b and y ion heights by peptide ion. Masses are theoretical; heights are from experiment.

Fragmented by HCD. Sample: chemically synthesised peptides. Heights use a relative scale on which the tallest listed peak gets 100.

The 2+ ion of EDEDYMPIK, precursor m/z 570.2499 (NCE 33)
BEGIN PEAKS
147.113/33 y1
245.077/17 b2
260.197/11 y2
357.250/100 y3
488.290/24 y4
651.353/21 y5
766.380/23 y6
895.423/13 y7
1010.450/7 y8
END PEAKS

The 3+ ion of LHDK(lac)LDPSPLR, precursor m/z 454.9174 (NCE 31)
BEGIN PEAKS
175.119/29 y1
193.132/7 y3++
251.150/25 b2
283.650/5 b4++
285.174/26 y5++
288.203/6 y2
340.192/3 b5++
342.687/1 y6++
366.177/14 b3
385.256/64 y3
397.706/9 b6++
446.232/6 b7++
472.288/24 y4
489.748/1 b8++
499.287/1 y8++
566.293/65 b4
569.341/100 y5
625.330/1 y10++
679.377/20 b5
684.367/6 y6
794.404/38 b6
797.452/1 y7
891.457/1 b7
1075.542/1 b9
END PEAKS

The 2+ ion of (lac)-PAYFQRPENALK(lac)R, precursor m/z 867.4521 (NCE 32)
BEGIN PEAKS
170.081/19 b1
175.119/100 y1
241.118/39 b2
375.235/6 y2
404.182/46 b3
450.251/3 y7++
488.319/6 y3
528.301/8 y8++
551.250/18 b4
559.356/1 y4
623.796/15 b10++
665.865/6 y10++
673.399/27 y5
679.309/4 b5
747.397/1 y11++
802.442/1 y6
835.410/31 b6
899.495/57 y7
932.462/1 b7
1061.505/16 b8
1175.548/35 b9
1246.585/4 b10
1359.669/35 b11
1559.785/14 b12
END PEAKS

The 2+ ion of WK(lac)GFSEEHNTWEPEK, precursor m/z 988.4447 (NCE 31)
BEGIN PEAKS
147.113/33 y1
276.155/8 y2
373.208/100 y3
387.203/45 b2
444.224/17 b3
502.251/16 y4
520.743/1 y8++
537.238/1 b8++
591.293/7 b4
678.325/1 b5
688.330/5 y5
737.823/2 b11++
766.836/1 y12++
789.378/12 y6
795.347/7 y13++
807.367/1 b6
895.405/4 y14++
903.421/8 y7
915.392/1 b14++
1040.480/14 y8
1169.522/4 y9
1187.512/1 b9
1288.559/3 b10
1298.565/7 y10
1385.597/8 y11
1474.639/2 b11
1532.665/7 y12
1589.687/26 y13
1603.681/9 b12
END PEAKS

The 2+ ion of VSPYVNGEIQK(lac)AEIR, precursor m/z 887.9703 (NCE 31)
BEGIN PEAKS
175.119/77 y1
187.108/20 b2
284.160/19 b3
288.203/36 y2
417.246/15 y3
447.224/21 b4
488.283/22 y4
546.292/2 b5
644.333/15 b11++
660.335/3 b6
688.399/23 y5
717.357/8 b7
744.372/6 b13++
816.457/44 y6
929.541/43 y7
1058.584/20 y8
1115.605/100 y9
1358.695/3 b12
END PEAKS

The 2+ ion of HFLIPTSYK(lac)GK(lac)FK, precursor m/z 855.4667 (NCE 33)
BEGIN PEAKS
147.113/14 y1
285.135/84 b2
294.181/8 y2
398.219/54 b3
494.297/10 y3
511.303/17 b4
551.319/11 y4
600.319/6 y9++
751.435/6 y5
1001.530/12 y7
1199.631/100 y9
1312.715/19 y10
1425.799/18 y11
END PEAKS

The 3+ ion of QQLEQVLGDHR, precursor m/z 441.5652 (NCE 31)
BEGIN PEAKS
156.593/4 y2++
175.119/68 y1
214.106/1 y3++
242.617/18 y4++
257.124/9 b2
299.159/13 y5++
312.178/100 y2
348.693/2 y6++
370.208/2 b3
412.722/6 y7++
427.205/4 y3
477.244/5 y8++
484.226/67 y4
499.251/4 b4
533.786/3 y9++
574.788/2 b10++
597.310/53 y5
627.310/5 b5
696.379/9 y6
726.378/2 b6
824.437/4 y7
END PEAKS

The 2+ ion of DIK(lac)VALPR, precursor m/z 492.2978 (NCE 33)
BEGIN PEAKS
175.119/16 y1
229.118/17 b2
378.242/10 y6++
385.256/39 y3
429.234/29 b3
456.293/83 y4
528.303/1 b4
555.361/100 y5
599.340/1 b5
755.477/80 y6
END PEAKS

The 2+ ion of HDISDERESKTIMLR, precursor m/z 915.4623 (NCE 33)
BEGIN PEAKS
175.119/29 y1
366.177/59 b3
453.209/21 b4
853.380/22 b7
977.545/79 y8
1377.715/33 y11
1464.748/100 y12
1692.859/45 y14
END PEAKS

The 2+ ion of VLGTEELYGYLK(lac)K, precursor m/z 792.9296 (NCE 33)
BEGIN PEAKS
147.113/60 y1
213.160/54 b2
270.181/28 b3
347.229/100 y2
371.229/35 b4
460.313/45 y3
623.376/21 y4
680.398/84 y5
843.461/70 y6
956.545/55 y7
962.483/11 b9
1085.588/49 y8
1214.630/26 y9
1315.678/20 y10
1372.699/75 y11
END PEAKS

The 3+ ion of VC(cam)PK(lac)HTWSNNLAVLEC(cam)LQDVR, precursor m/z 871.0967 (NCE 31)
BEGIN PEAKS
175.119/75 y1
260.106/3 b2
274.187/100 y2
389.214/10 y3
460.219/2 y7++
516.761/2 y8++
517.273/37 y4
557.275/5 b4
630.357/33 y5
694.334/17 b5
740.854/23 b12++
790.388/3 y6
795.382/4 b6
815.914/2 y14++
908.954/6 y15++
981.461/3 b7
991.467/5 b16++
1128.066/8 y18++
1169.551/1 b19++
1176.592/11 y19++
1219.086/16 b20++
1409.663/8 b11
END PEAKS